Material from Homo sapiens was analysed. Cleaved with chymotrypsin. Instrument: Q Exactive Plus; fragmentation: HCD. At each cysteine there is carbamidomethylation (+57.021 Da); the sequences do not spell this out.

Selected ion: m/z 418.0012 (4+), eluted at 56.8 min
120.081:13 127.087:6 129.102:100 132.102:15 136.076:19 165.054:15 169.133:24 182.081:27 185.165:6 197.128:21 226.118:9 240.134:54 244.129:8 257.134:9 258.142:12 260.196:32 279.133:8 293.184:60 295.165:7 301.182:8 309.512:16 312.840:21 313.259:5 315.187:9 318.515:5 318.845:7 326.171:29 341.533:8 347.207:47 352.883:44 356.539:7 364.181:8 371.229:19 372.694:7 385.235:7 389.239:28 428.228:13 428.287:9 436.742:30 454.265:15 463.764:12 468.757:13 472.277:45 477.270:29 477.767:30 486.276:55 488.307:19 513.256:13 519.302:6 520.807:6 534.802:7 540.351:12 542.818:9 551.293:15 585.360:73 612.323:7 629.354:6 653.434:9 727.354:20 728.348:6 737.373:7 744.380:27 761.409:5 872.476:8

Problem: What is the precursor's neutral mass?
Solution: The m/z less the proton mass (1.00728), all multiplied by 4, is 1667.976 Da.

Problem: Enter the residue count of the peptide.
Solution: 14 residues in total.

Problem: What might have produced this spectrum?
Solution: KRMNVDKVIPVEKL
Assignment confidence: near certain
Lower-ranked matches: -

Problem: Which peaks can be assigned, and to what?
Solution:
- y1, 132.102
- internal-PV-CO, 169.133
- internal-PV, 197.128
- internal-EK-H2O, 240.134
- internal-DK, 244.129
- b4-NH3^2+, 257.134
- internal-EK, 258.142
- y2, 260.196
- y5^2+, 293.184
- internal-PVE, 326.171
- b6-NH3^2+, 364.181
- y3-H2O, 371.229
- b6^2+, 372.694
- y3, 389.239
- b7-NH3^2+, 428.228
- b7^2+, 436.742
- internal-PVEK, 454.265
- b8-H2O^2+, 477.270
- b8-NH3^2+, 477.767
- b8^2+, 486.276
- y4, 488.307
- b4-NH3, 513.256
- b9^2+, 542.818
- y5, 585.360
- b5-NH3, 612.323
- b5, 629.354
- b6-NH3, 727.354
- b6, 744.380
- b7, 872.476